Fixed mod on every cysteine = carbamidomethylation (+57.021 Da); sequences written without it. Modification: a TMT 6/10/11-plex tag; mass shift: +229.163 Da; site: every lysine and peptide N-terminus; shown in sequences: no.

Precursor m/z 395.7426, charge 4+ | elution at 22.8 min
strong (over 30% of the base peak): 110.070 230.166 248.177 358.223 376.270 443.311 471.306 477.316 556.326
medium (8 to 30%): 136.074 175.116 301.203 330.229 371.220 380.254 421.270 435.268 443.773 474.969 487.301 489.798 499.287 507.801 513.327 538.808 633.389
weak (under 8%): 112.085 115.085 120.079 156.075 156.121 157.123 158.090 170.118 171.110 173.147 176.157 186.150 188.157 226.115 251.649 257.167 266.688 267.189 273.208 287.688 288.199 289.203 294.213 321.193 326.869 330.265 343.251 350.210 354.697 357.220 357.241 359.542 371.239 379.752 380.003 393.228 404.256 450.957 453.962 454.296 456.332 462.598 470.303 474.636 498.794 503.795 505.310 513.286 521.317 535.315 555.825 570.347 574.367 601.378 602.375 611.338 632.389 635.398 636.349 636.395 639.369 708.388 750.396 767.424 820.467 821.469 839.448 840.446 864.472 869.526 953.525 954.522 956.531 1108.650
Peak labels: 376.270 -> y1 +K | 477.316 -> y2 +T | 574.367 -> y3 +P | 287.688 -> y3++ | 343.251 -> b1 +L | 456.332 -> b2 +I | 371.239 -> b4++ +RE | 869.526 -> b5 +Q | 435.268 -> b5++ | 503.795 -> b6++ +H | 821.469 -> y5-H2O | 110.070 -> imm H | 112.085 -> imm R-NH3 | 230.166 -> intact tag
Call: LIREQHPTK (prob. 99%)
Calculated mass: 1578.9612 Da
Intensity explained: 28%
Protein match: Microtubule-associated protein 1 light chain 3 beta (Map1lc3b, Q9CQV6)
Organism: Mus musculus
Residues whose order the peaks leave open: R3-E4

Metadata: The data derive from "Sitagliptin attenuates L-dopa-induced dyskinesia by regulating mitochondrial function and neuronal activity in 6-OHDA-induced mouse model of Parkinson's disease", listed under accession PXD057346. The analysed material came from Mus musculus. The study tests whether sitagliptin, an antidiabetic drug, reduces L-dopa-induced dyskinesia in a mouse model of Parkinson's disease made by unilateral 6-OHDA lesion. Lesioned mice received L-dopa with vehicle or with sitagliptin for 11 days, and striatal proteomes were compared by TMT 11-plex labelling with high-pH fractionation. Conditions of this sample: run type: fraction series; material: striatum; mixed conditions: vehicle + L-dopa and sitagliptin + L-dopa; fraction: fraction 01. Digestion: trypsin. MS/MS on Orbitrap Exploris 240, fragmentation by HCD.